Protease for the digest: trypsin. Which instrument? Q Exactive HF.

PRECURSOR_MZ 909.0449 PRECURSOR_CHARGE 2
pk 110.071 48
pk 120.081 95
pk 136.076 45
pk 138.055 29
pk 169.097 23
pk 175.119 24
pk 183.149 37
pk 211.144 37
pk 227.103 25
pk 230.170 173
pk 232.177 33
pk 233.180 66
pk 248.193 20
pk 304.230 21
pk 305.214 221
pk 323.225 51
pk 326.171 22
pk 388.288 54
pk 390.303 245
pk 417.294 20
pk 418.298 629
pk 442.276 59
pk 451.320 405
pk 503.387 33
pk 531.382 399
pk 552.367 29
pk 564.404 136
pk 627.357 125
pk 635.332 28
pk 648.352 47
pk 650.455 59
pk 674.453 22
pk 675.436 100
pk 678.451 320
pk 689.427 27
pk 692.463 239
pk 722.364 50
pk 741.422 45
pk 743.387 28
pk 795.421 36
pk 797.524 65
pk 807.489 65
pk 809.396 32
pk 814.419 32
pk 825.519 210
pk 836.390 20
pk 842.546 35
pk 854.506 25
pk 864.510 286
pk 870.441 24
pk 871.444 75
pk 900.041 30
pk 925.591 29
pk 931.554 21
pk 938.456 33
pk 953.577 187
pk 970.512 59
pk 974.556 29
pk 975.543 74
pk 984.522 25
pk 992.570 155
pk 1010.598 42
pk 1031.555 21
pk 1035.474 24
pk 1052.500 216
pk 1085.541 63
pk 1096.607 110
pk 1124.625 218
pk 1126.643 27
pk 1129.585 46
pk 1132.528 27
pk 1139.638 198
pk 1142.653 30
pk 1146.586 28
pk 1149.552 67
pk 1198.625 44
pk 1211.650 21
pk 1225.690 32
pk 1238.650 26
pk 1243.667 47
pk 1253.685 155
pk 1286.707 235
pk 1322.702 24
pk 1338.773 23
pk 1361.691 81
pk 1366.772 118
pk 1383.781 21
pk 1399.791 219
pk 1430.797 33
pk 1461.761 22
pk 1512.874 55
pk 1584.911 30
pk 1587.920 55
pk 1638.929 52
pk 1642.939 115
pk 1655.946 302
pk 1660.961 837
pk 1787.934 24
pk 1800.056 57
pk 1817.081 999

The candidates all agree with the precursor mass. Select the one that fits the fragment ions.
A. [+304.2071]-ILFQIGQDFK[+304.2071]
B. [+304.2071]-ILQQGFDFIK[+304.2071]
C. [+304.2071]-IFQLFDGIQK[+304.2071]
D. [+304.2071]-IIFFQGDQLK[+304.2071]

D, which is [+304.2071]-IIFFQGDQLK[+304.2071]. Matched ions (b and y): 8 for A, 8 for B, 7 for C and 17 for D.

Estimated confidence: 99%
Peak assignments: 451.320 = y1, 564.404 = y2, 692.463 = y3, 807.489 = y4, 864.510 = y5, 992.570 = y6, 1139.638 = y7, 1286.707 = y8, 1399.791 = y9, 418.298 = b1, 531.382 = b2, 678.451 = b3, 825.519 = b4, 953.577 = b5, 1010.598 = b6, 1253.685 = b8, 1366.772 = b9, 674.453 = y3-H2O, 675.436 = y3-NH3, 974.556 = y6-H2O, 975.543 = y6-NH3, 390.303 = a1, 503.387 = a2, 650.455 = a3, 797.524 = a4, 1225.690 = a8, 1338.773 = a9, 900.041 = precursor-H2O++, 1817.081 = precursor, 120.081 = immonium F, 305.214 = whole tag